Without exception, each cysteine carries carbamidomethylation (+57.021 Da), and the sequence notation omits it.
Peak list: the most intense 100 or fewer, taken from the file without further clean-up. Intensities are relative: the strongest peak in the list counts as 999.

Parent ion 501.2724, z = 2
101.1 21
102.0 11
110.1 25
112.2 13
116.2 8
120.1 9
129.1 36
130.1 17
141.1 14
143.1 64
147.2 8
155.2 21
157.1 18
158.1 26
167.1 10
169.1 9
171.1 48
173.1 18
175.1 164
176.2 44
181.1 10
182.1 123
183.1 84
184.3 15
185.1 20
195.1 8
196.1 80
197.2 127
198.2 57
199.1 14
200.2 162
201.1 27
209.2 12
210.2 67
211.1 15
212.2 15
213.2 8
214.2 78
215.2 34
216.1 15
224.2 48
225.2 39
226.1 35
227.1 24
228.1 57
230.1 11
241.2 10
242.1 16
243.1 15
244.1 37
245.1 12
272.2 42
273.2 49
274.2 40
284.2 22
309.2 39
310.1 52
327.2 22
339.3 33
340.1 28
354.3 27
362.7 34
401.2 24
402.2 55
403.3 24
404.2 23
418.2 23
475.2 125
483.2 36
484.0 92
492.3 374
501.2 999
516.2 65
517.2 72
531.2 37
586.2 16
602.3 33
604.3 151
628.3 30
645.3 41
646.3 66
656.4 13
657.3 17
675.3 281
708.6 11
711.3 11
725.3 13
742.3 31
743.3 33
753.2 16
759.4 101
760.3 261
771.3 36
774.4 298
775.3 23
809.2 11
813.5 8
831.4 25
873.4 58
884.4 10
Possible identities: {"QVVAEAQTR": 0.99}
Elemental formula: C41H72N14O15
Monoisotopic mass: 1000.5302 Da
Precursor mass error: +0.1 ppm
Order not fixed by the main ion series: A6-T8
Assigned peaks:
a1: 101.1
y1-H2O: 157.1
y1-NH3: 158.1
y1: 175.1
a2: 200.2
b2-H2O: 210.2
b2: 228.1
b3-H2O: 309.2
b3-NH3: 310.1
b3: 327.2
y4: 475.2
parent-H2O(2+): 492.3
y5-H2O: 586.2
y5: 604.3
y6-H2O: 657.3
y6: 675.3
y7: 774.4
y7 iso1: 775.3
y8: 873.4

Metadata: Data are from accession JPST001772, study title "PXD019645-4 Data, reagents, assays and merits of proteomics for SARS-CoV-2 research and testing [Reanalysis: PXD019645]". Digestion was done with trypsin. MS/MS acquired on Orbitrap Fusion Lumos. MS2 resolution: low (0.5 m/z tolerance).